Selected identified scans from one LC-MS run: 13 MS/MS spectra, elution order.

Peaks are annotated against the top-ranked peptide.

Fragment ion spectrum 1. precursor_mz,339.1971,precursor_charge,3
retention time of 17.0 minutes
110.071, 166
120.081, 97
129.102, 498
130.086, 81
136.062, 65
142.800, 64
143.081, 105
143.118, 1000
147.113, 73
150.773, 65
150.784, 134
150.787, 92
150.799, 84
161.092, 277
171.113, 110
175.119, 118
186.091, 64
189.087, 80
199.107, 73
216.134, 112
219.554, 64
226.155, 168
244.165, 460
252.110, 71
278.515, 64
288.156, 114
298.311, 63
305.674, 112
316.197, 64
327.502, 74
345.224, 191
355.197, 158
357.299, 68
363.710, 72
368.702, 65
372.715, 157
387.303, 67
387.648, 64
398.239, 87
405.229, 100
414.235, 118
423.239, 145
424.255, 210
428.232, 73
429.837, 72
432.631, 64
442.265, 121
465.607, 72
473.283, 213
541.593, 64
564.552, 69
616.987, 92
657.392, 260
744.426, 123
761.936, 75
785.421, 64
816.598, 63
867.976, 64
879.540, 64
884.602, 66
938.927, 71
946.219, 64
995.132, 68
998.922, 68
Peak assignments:
y1 147.113
y2 244.165
y4 442.265
y6 657.392
y7 744.426
y7++ 372.715
y8++ 423.239
b2 171.113
y1-H2O 129.102
y1-NH3 130.086
y2-H2O 226.155
y4-H2O 424.255
y7-H2O++ 363.710
y8-H2O++ 414.235
a2 143.118
Match: GLTSSKPTPK
ID confidence: 99%

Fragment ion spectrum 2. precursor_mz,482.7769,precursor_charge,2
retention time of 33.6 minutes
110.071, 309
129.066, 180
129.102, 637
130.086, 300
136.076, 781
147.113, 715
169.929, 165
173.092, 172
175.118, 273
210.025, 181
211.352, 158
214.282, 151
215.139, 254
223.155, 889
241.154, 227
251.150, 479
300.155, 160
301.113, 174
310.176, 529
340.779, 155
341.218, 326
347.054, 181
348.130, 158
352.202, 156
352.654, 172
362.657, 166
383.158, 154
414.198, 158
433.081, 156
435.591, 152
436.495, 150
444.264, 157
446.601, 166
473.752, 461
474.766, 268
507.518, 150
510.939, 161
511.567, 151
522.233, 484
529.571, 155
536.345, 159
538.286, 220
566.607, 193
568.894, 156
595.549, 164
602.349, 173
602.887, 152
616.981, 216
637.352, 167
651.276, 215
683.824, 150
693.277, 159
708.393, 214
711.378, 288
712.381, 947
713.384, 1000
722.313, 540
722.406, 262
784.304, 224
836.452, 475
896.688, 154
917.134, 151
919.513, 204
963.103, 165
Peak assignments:
y1 147.113
y2 310.176
y4 536.345
y6 722.406
y7 836.452
y1-H2O 129.102
y1-NH3 130.086
immonium Y 136.076
Match: KNGELLYK
ID confidence: 98%

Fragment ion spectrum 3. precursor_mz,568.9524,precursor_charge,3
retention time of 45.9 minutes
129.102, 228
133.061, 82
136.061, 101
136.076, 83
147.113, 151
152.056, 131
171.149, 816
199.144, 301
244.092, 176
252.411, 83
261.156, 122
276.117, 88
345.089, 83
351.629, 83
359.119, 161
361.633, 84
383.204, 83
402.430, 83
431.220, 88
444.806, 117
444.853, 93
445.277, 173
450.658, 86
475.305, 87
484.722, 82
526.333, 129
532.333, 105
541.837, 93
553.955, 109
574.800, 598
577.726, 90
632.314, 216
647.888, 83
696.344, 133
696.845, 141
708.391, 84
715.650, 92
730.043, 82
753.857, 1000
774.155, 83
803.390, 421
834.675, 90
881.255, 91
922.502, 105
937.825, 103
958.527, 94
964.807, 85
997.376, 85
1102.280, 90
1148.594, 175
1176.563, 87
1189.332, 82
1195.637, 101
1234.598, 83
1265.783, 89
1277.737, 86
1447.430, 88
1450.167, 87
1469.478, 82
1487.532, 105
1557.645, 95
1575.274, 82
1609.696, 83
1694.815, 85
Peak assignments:
y1 147.113
y2 261.156
y4 445.277
y8 922.502
y10 1148.594
y10++ 574.800
y11++ 632.314
y12++ 696.344
y13++ 753.857
y14++ 803.390
b2 199.144
y1-H2O 129.102
a2 171.149
internal DQ 244.092
internal DQD 359.119
immonium Y 136.076
y12++ iso1 696.845
Match: VVDQDPEGKYEALNK
ID confidence: 99%

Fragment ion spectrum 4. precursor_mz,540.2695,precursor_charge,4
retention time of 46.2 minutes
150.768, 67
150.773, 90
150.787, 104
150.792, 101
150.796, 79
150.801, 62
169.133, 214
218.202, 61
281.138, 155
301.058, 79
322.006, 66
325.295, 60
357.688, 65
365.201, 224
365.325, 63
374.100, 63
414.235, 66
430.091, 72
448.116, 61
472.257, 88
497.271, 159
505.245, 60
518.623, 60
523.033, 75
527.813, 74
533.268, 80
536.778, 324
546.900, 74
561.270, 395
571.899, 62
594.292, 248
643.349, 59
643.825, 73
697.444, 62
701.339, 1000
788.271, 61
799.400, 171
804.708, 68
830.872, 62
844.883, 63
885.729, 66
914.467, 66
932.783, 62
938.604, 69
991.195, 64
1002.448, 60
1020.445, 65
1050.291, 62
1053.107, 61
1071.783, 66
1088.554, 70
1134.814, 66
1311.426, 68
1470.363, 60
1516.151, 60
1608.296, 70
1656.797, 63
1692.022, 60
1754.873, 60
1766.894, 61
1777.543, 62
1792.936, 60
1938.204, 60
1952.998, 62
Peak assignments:
y8++ 472.257
y9++ 536.778
y10++ 594.292
y11++ 643.825
y12++ 701.339
y14++ 799.400
y14+++ 533.268
b4 414.235
b5 561.270
b5++ 281.138
b5-CH4SO 497.271
Match: KLDGM(+15.99)PVDVDEREQANVAR
ID confidence: 90%

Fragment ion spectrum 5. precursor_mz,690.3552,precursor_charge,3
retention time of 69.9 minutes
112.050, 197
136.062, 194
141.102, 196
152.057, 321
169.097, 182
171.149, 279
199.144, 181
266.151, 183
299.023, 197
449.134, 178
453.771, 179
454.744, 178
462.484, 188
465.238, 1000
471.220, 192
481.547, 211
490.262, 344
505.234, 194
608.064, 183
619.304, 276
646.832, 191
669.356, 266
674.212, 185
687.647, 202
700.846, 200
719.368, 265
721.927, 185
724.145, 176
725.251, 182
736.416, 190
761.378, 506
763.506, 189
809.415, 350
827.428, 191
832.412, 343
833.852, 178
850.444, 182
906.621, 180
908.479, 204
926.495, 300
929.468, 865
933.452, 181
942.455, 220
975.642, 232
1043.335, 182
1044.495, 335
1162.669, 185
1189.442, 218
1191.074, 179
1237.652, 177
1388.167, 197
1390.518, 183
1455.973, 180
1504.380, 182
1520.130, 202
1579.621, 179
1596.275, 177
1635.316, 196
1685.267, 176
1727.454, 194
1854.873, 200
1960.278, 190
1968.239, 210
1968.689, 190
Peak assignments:
y6 490.262
y7 619.304
y9 761.378
y10 832.412
y11 929.468
y11++ 465.238
y12 1044.495
b2 199.144
b7 669.356
b9 827.428
b10 926.495
b13 1237.652
b9-H2O 809.415
b10-H2O 908.479
a2 171.149
Match: VVAGQDVGTVVDPAAAEAAGGSK
ID confidence: 90%

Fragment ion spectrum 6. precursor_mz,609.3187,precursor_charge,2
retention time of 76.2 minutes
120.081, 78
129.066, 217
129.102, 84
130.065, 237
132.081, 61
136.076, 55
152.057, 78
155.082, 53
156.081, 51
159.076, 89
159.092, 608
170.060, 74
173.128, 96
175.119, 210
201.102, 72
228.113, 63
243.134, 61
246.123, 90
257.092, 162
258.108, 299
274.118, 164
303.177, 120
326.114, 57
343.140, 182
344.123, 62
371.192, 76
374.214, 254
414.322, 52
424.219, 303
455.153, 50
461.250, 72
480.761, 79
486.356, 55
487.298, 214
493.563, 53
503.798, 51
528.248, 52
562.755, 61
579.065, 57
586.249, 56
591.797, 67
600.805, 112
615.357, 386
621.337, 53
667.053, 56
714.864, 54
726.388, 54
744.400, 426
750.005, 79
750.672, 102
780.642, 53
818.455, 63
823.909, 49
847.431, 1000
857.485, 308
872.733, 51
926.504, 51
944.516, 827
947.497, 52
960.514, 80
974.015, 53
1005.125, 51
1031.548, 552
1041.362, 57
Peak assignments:
y1 175.119
y2 303.177
y3 374.214
y4 487.298
y5 615.357
y6 744.400
y7 857.485
y8 944.516
y9 1031.548
b2 274.118
y6-H2O 726.388
y8-H2O 926.504
b3-H2O 343.140
a2 246.123
p-NH3++ 600.805
internal LE 243.134
internal EQ 258.108
internal LEQ 371.192
immonium W 159.092
Match: WSSLEQLAQR
ID confidence: 99%

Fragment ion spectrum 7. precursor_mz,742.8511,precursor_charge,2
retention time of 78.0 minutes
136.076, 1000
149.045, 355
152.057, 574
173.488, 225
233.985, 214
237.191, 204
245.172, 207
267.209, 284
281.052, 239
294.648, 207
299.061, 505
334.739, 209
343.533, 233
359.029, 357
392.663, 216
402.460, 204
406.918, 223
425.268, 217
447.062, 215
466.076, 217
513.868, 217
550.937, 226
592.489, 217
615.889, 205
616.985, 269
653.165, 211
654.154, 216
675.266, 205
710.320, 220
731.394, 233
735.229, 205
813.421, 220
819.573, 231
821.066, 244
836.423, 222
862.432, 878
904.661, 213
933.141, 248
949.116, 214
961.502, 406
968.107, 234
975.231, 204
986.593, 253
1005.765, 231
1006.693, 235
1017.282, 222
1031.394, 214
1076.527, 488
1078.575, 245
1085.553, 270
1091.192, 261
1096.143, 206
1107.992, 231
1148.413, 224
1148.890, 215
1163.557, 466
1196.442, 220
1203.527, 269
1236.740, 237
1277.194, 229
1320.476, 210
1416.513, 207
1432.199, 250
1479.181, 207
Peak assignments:
y7 731.394
y8 862.432
y9 961.502
y10 1076.527
y11 1163.557
immonium Y 136.076
Match: TGYSDVMEEAGVVK
ID confidence: 90%

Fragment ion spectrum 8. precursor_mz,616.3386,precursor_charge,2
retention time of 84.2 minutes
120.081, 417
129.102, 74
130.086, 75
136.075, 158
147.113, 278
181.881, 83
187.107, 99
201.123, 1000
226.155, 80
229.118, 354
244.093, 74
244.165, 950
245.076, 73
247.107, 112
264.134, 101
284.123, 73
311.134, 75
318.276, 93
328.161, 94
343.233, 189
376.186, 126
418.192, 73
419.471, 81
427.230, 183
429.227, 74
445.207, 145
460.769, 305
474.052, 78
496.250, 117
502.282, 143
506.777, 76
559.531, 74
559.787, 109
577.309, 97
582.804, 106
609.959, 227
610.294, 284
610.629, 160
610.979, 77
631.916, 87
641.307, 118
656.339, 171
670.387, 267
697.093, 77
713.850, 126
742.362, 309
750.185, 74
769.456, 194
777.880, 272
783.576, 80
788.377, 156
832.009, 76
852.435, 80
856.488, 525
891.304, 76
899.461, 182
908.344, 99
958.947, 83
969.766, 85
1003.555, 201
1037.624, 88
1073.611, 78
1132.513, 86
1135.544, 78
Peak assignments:
y1 147.113
y2 244.165
y3 343.233
y6 670.387
y7 769.456
y8 856.488
y9 1003.555
y9++ 502.282
b2 229.118
b3 376.186
y1-H2O 129.102
y1-NH3 130.086
y2-H2O 226.155
b4-H2O 445.207
a2 201.123
internal SV 187.107
internal QQA 328.161
internal VQQA 427.230
immonium F 120.081
Match: DLFSVQQAVPK
ID confidence: 99%

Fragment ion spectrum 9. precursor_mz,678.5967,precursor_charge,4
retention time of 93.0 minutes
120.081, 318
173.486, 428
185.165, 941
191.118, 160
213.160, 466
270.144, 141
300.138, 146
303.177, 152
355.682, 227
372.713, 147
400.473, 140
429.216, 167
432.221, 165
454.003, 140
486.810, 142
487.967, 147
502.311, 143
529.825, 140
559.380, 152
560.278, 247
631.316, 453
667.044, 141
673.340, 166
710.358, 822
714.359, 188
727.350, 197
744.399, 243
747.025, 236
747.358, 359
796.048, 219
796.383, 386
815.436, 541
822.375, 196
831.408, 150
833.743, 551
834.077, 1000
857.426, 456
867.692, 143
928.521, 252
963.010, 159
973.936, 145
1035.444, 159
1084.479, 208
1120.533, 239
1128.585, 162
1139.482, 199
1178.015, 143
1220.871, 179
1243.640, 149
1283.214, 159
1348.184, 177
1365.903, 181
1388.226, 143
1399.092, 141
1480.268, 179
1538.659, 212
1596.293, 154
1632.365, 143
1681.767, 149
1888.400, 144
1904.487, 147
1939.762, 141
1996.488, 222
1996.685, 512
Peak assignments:
y3 303.177
y4 432.221
y5 560.278
y6 631.316
y7 744.399
y8 815.436
y9 928.521
y21+++ 747.025
y22+++ 796.048
y23+++ 833.743
b2 213.160
a2 185.165
immonium F 120.081
y21+++ iso1 747.358
y22+++ iso1 796.383
y23+++ iso1 834.077
Match: LVLFGDEEHEATKENALALAQEAGR
ID confidence: 90%

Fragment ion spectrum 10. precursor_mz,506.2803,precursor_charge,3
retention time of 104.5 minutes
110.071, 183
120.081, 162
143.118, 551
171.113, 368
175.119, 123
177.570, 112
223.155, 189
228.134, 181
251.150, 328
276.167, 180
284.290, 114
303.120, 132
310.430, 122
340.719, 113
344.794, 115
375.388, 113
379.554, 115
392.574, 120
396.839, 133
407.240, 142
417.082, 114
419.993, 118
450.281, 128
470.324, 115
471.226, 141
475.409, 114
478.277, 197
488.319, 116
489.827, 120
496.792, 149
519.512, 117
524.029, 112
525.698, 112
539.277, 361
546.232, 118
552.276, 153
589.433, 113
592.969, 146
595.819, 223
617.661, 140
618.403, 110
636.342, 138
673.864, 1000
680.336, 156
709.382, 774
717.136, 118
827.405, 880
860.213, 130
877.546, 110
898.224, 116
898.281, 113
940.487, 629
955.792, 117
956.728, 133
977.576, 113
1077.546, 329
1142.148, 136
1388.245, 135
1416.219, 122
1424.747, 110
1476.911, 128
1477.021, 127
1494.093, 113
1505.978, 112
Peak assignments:
y1 175.119
y2 276.167
y4 552.276
y5 680.336
y6 827.405
y7 940.487
y8 1077.546
y8++ 539.277
y9++ 595.819
y11++ 673.864
y12++ 709.382
b2 171.113
b3 228.134
y10-H2O++ 636.342
a2 143.118
internal LH-CO 223.155
internal LH 251.150
internal GVLH 407.240
immonium H 110.071
immonium F 120.081
Match: VAGVLHIFQFETR
ID confidence: 99%

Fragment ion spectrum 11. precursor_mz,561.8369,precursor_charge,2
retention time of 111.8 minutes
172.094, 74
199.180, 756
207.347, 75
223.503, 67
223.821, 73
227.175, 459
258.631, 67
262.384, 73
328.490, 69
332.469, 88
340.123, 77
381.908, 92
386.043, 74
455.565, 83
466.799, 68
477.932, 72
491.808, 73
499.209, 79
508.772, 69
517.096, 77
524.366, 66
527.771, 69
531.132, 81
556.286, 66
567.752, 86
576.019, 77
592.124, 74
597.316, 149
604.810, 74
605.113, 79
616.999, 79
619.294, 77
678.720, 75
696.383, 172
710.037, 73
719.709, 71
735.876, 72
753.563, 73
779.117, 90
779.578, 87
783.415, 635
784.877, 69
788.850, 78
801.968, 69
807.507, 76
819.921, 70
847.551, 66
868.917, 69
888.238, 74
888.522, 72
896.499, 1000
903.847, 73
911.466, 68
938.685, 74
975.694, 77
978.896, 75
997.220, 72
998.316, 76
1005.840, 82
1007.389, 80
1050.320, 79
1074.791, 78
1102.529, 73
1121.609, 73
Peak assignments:
y4 597.316
y5 696.383
y6 783.415
y7 896.499
b2 227.175
a2 199.180
Match: IILSVFQFR
ID confidence: 99%

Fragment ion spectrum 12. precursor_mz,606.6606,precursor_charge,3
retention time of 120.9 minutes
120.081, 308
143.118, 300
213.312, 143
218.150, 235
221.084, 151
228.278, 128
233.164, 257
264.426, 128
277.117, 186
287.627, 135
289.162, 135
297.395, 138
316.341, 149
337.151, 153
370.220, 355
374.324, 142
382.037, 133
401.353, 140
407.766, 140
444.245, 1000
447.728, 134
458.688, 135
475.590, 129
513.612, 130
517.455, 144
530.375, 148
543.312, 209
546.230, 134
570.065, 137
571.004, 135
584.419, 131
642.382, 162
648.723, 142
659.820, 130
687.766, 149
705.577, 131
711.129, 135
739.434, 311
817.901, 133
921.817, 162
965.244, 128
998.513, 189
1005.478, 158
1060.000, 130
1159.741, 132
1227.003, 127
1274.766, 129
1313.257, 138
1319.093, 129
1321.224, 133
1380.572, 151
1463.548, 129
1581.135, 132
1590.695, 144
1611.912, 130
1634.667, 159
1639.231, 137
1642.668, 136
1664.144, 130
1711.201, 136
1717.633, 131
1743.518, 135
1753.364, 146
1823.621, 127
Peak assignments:
y2 218.150
y4 444.245
y5 543.312
y6 642.382
y7 739.434
y7++ 370.220
y10 998.513
a2 143.118
immonium F 120.081
Match: GLFEIFLGDSPVVPEAK
ID confidence: 90%

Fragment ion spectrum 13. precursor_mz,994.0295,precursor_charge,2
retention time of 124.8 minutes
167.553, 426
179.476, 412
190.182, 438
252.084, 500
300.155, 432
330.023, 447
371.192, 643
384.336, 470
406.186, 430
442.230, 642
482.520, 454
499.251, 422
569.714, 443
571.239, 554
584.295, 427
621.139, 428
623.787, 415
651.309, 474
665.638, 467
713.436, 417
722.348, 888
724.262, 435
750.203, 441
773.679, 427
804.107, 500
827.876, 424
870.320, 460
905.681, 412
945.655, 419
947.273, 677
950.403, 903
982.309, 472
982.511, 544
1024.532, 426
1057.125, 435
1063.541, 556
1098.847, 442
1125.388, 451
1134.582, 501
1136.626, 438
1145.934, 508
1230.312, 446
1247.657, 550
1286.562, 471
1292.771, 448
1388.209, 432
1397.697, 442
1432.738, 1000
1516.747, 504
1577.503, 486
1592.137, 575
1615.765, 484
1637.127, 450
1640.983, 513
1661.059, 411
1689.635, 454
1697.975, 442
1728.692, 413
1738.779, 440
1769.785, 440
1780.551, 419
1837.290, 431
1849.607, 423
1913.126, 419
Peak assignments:
y7 651.309
y8 722.348
y11 1063.541
y12 1134.582
y13 1247.657
y16 1432.738
b3 300.155
b4 371.192
b5 442.230
Match: ALDAALGGALAEIVAAGGFDGK
ID confidence: 90%

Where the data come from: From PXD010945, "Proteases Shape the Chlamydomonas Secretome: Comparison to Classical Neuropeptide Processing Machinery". Sample: Chlamydomonas reinhardtii. The digest was prepared with trypsin. Tandem mass spectra were obtained on Orbitrap Fusion.